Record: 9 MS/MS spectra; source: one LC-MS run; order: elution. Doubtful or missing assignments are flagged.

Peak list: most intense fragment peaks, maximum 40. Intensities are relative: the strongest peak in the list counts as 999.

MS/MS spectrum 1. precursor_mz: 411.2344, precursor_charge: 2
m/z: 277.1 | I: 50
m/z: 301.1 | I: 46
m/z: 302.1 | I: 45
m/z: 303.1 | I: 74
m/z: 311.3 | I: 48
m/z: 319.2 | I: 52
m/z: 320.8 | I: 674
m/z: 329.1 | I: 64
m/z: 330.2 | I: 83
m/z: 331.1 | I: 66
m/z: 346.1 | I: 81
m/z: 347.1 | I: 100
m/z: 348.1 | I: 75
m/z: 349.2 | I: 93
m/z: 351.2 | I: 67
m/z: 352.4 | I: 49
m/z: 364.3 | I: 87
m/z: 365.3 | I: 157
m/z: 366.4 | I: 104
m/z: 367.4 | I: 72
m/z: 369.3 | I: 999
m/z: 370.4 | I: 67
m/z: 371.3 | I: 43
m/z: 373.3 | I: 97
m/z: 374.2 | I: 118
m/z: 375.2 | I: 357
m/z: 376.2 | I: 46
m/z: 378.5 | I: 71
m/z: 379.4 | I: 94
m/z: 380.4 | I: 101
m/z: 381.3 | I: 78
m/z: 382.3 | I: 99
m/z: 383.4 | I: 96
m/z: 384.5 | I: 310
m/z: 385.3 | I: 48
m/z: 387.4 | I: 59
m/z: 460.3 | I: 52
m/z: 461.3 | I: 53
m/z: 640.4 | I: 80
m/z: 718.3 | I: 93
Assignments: none
Sequences that fit: no confident match

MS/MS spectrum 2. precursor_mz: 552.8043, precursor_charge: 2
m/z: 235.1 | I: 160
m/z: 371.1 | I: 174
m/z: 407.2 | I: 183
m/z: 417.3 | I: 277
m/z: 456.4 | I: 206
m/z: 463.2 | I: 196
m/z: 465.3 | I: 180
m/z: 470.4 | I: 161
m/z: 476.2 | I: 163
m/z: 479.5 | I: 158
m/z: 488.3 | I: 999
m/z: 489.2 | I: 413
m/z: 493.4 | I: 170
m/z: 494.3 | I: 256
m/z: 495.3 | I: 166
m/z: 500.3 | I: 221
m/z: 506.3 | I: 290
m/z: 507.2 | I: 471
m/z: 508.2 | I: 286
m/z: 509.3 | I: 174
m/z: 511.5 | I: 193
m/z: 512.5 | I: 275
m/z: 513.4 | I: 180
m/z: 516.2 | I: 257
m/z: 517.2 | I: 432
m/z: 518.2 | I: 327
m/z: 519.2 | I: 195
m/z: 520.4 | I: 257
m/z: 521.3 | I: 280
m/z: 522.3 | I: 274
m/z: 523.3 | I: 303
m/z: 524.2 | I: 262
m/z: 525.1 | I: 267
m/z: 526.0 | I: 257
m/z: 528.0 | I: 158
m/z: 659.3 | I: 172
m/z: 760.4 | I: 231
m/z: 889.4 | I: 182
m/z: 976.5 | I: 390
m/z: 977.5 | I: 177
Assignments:
417.3	y4
659.3	y6 +LE
760.4	y7 +T
889.4	y8 +E
976.5	y9 +S
977.5	y9+i
Sequences that fit:
* KSETLEGGKR (90%)
Mods: none | Formula: C45H81N15O17 | Mass error: +0.5 ppm | Cleavages seen: 5 of 9 | Protein: 60S ribosomal subunit protein L31 (TCDM_14322, V5C333) | Organism: Trypanosoma cruzi | Stretches of unproven order: L5-E6, G7-R10

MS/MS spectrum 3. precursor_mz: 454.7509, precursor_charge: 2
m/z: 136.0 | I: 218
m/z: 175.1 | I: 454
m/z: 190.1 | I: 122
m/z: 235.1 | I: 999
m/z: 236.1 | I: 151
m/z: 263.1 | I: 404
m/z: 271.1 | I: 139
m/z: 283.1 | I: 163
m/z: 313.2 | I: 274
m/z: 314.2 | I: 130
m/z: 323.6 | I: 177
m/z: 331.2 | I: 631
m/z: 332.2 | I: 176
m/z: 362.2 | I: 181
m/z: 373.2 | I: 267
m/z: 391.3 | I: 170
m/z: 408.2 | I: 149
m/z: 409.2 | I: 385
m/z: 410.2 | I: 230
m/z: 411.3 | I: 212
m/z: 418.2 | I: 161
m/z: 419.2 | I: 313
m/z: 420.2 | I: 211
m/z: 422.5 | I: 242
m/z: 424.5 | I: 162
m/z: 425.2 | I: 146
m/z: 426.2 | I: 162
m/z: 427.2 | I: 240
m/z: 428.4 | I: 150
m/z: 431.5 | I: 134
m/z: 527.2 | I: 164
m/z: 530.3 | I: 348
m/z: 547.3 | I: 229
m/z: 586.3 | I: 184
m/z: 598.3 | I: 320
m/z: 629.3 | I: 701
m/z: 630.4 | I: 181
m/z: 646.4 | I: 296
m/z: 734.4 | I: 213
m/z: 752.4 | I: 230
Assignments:
175.1	y1 +R
331.2	y2 +R
547.3	y4 +SE
646.4	y5 +V
373.2	y6^2 +V
263.1	b2 +YV
362.2	b3 +V
734.4	b6 +SER
313.2	y2-H2O
530.3	y4-NH3
629.3	y5-NH3
235.1	a2
630.4	y5-NH3+i
Sequences that fit:
* YVVSERR (75%)
* other (25%)

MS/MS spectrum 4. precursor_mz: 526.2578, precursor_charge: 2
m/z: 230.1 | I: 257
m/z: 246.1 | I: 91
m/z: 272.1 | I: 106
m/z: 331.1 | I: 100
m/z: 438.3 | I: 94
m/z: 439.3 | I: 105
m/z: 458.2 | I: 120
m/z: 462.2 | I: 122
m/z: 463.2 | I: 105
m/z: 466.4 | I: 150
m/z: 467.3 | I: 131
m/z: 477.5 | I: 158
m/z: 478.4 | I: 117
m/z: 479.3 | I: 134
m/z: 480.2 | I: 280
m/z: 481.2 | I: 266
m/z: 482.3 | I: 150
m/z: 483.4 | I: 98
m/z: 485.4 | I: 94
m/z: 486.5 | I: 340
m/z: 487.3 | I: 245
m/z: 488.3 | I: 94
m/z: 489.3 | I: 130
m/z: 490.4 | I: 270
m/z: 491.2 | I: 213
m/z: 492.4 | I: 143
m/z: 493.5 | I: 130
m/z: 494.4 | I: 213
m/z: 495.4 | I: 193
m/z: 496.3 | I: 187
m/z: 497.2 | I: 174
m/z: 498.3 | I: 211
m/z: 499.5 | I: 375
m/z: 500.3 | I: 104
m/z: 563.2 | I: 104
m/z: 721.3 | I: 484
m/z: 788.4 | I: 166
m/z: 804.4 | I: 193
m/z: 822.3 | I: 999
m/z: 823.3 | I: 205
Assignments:
246.1	y2 +VK
563.2	y5 +GME
721.3	y7 +GT
822.3	y8 +T
230.1	b2 +TQ
331.1	b3 +T
804.4	y8-H2O
788.4	b8-H2O
823.3	y8+i
Sequences that fit:
* TQTGTGMEVK (75%)
* other (25%)

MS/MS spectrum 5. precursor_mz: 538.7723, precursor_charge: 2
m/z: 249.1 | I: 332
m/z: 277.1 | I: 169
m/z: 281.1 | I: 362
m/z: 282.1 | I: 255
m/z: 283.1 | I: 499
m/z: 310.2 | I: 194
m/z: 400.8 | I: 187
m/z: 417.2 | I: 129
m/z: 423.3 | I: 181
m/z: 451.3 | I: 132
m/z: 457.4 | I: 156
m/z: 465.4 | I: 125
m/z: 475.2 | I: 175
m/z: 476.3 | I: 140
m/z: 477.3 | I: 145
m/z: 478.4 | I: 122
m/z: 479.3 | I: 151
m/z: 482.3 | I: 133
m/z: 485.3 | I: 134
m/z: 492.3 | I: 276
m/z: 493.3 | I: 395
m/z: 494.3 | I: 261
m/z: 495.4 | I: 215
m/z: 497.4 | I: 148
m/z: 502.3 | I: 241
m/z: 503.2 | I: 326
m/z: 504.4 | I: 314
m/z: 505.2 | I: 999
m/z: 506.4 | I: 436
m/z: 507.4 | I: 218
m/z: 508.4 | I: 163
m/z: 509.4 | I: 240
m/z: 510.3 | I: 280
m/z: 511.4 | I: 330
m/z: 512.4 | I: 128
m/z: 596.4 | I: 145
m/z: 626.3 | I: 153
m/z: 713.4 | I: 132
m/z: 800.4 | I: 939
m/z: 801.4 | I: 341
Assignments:
626.3	y6
713.4	y7 +S
800.4	y8 +S
400.8	y8^2
457.4	y9^2 +L
277.1	b2 +YL
451.3	b4 +SS
249.1	a2
423.3	a4
801.4	y8+i
Sequences that fit:
* YLSSGDIHGK (85%)
* other (15%)
Mods: none | Formula: C47H73N13O16 | Mass error: +0.2 ppm | Cleavages seen: 4 of 9 | Protein: Uncharacterized protein (TCDM_03973, V5BRZ9) | Organism: Trypanosoma cruzi | Stretches of unproven order: G5-K10

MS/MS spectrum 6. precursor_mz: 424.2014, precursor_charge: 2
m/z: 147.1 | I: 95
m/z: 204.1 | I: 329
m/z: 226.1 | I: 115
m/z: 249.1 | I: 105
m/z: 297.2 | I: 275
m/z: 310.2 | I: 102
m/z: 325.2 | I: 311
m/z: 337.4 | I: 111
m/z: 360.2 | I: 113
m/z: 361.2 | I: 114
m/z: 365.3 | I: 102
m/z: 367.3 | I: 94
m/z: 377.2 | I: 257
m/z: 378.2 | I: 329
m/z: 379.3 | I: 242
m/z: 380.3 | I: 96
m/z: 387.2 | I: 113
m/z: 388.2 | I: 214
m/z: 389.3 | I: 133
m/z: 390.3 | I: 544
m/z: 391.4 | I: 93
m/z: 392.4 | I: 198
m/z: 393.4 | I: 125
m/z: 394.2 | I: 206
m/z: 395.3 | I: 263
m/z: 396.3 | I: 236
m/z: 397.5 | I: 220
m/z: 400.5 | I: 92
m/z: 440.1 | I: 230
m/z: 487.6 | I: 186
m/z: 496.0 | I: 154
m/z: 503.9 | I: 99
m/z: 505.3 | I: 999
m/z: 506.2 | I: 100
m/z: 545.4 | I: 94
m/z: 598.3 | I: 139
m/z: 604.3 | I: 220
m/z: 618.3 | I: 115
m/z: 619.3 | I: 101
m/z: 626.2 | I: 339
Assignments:
147.1	y1 +K
204.1	y2 +G
390.3	y3 +W
505.3	y4 +D
604.3	y5 +V
226.1	b2-H2O
325.2	b3-H2O
440.1	b4-H2O
626.2	b5-H2O
391.4	y3+i
506.2	y4+i
Sequences that fit:
* ENVDWGK (99%)
Mods: none | Formula: C37H54N10O13 | Mass error: +1.3 ppm | Cleavages seen: 5 of 6 | Stretches of unproven order: E1-N2

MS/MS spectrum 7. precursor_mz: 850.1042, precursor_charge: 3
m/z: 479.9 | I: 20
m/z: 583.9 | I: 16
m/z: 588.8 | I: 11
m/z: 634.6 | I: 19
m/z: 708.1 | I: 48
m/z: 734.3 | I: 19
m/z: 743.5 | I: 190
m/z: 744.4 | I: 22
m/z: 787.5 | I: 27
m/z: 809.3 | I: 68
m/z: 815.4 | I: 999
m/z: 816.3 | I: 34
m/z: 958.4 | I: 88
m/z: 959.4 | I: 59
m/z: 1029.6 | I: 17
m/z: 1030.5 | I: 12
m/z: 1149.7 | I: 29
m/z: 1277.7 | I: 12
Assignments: none
Sequences that fit: unassigned

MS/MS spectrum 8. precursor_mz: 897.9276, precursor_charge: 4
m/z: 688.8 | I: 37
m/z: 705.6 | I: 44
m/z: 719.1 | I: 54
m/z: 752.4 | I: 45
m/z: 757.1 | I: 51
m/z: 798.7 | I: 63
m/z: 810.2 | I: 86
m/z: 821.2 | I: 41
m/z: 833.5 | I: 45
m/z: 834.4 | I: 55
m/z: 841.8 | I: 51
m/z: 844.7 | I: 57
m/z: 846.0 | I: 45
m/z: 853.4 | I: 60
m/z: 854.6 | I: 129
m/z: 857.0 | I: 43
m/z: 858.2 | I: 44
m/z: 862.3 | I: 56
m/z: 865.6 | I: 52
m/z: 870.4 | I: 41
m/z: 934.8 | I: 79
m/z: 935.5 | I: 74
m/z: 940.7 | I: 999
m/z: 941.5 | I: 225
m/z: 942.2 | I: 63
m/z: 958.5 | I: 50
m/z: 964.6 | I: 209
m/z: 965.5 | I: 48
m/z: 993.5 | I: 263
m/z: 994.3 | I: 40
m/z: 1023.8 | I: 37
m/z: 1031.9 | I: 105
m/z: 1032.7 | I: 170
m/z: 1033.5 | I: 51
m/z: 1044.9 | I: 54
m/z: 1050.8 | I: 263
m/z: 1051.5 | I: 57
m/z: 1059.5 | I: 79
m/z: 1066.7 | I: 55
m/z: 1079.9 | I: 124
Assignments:
810.2	y7
940.7	y25^3
993.5	y27^3 +SA
1050.8	y29^3 +GD
1031.9	y18^2 or y28^3
Sequences that fit:
* [-17.0265]-QQLSGDSAPAEESQDHRPATLAHIQQNFGVMSR (85%)
* other (15%)
Mods: cyclisation to pyroglutamate on the N-terminus | Formula: C150H234N48O53S | Mass error: +0.0 ppm | Cleavages seen: 4 of 32 | Protein: C3H1-type domain-containing protein (C4B63_2g319, A0A2V2W3I5) | Organism: Trypanosoma cruzi | Stretches of unproven order: Q1-S4, G5-D6, S7-A8, P9-Q26, N27-R33

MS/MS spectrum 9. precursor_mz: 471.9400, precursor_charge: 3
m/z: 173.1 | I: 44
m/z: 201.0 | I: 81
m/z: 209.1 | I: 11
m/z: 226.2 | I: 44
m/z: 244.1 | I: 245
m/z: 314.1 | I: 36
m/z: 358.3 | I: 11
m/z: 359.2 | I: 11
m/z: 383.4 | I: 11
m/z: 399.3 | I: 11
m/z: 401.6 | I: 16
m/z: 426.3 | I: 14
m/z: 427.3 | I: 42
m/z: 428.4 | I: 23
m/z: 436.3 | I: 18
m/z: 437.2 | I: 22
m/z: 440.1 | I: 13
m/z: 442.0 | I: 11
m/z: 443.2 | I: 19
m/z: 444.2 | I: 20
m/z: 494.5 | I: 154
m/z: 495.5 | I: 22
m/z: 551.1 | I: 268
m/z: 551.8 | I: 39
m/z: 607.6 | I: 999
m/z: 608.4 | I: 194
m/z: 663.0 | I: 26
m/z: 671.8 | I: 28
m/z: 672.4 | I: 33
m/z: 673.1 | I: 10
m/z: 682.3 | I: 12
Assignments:
444.2	y3 +LRR
494.5	y8^2
551.1	y9^2 +L
607.6	y10^2 +L
671.8	y11^2 +E
201.0	b2 +AE
663.0	y11-H2O^2
173.1	a2
Sequences that fit:
* AELLSVVEELRR (95%)
Mods: none | Formula: C61H108N18O20 | Mass error: -0.4 ppm | Cleavages seen: 5 of 11 | Protein: Uncharacterized protein (TCDM_00741, V5BVP4) | Organism: Trypanosoma cruzi | Stretches of unproven order: S5-E9, L10-R12

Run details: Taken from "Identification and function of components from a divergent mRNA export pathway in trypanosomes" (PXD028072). Species: Trypanosoma cruzi Dm28c. The sample: strain: Dm28c; treatment: pull-down bait TcSub2. Enzyme used for proteolysis: trypsin. Instrument for these spectra: LTQ Orbitrap XL ETD. MS2 resolution: low (0.5 m/z tolerance).